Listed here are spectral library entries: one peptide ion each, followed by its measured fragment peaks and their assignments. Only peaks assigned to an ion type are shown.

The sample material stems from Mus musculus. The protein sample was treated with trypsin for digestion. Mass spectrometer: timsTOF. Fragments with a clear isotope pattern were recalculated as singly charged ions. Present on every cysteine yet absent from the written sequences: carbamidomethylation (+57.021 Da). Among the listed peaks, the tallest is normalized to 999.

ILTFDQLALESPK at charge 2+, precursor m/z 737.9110
120.081 187 imm. F
129.103 77 y1-H2O
130.086 16 y1-NH3
147.113 61 y1
185.092 19 int. SP
185.128 16 int. LA
187.144 70 int. LT-CO
197.128 50 int. LT-H2O
199.181 999 a2
215.139 109 int. LT
221.129 334 int. TF-CO
226.155 44 y2-H2O
227.175 593 b2
243.134 56 int. LE
244.093 63 int. DQ
244.166 225 y2
249.123 112 int. TF
310.213 129 b3-H2O
328.223 147 b3
330.164 21 int. LES
331.198 301 y3
346.139 34 int. TFD-H2O
357.177 43 int. DQL
364.150 87 int. TFD
391.160 45 int. FDQ
428.214 32 int. DQLA
442.228 42 y4-H2O
460.240 142 y4
492.209 26 int. TFDQ
573.323 184 y5
644.361 334 y6
672.361 22 y12-H2O²⁺
728.905 27 precursor-H2O²⁺
757.448 217 y7
868.479 63 y8-NH3
885.502 206 y8
982.527 28 y9-H2O
1000.531 501 y9
1129.583 22 y10-H2O
1147.599 340 y10
1248.646 706 y11
1361.740 61 y12
Estimated probability: 99%